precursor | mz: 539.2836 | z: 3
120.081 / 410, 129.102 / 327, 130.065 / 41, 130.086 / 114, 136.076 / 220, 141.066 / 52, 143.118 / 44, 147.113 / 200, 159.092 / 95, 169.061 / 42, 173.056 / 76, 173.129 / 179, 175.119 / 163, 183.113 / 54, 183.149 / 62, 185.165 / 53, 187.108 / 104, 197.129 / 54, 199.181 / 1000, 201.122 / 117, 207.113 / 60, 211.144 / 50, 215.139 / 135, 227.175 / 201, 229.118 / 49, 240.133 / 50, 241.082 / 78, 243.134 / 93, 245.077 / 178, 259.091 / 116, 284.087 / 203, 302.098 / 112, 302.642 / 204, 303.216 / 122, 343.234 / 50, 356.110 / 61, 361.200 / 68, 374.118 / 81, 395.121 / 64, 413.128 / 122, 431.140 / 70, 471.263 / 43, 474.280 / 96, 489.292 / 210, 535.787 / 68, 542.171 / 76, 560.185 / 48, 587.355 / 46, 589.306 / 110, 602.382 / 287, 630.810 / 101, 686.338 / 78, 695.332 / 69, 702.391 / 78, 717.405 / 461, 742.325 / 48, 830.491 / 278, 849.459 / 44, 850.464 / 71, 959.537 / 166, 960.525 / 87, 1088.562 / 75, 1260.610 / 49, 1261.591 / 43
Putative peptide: LIEGDEEIDIWRK
Certainty: 99%
Modified residues: none
Chemical formula: C72H114N18O24
Theoretical neutral mass: 1614.8253 Da
Intensity explained: 65%
From protein: Enhancer of zeste 1 ENX 2 (EmuJ_000439300, A0A068Y238)
Species: Echinococcus multilocularis
Neutral mass: 1614.829 Da
Ion assignments: {"y(1) +K": 147.113, "y(2) +R": 303.216, "y(3) +W": 489.292, "y(4) +I": 602.382, "y(5) +D": 717.405, "y(6) +I": 830.491, "y(7) +E": 959.537, "y(8) +E": 1088.562, "y(10) +GD": 1260.610, "y(10) 2+": 630.810, "y(11) 2+ +E": 695.332, "b(2) +LI": 227.175, "y(1)-H2O": 129.102, "y(1)-NH3": 130.086, "y(7)-H2O 2+": 471.263, "y(8)-H2O 2+": 535.787, "y(11)-H2O 2+": 686.338, "a(2)": 199.181, "int(GD)": 173.056, "int(ID-CO)": 201.122, "int(IE-CO)": 215.139, "int(ID)": 229.118, "int(EE-H2O)": 241.082, "int(IE)": 243.134, "int(DE)": 245.077, "int(EE)": 259.091, "int(EGD-H2O)": 284.087, "int(EGD)": 302.098, "int(DEE-H2O)": 356.110, "int(DEE)": 374.118, "int(EGDE)": 431.140, "W immonium": 159.092}

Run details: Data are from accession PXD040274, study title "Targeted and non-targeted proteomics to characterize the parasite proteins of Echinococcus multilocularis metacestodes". Sample from Echinococcus multilocularis. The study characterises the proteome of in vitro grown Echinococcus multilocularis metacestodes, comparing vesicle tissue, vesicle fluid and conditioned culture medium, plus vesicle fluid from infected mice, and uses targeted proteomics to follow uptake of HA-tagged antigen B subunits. Sample details: material: metacestode vesicle tissue; method: nanoLC C18, Q Exactive, data-dependent label-free. Digestion enzyme: trypsin. How were the ions fragmented? By HCD.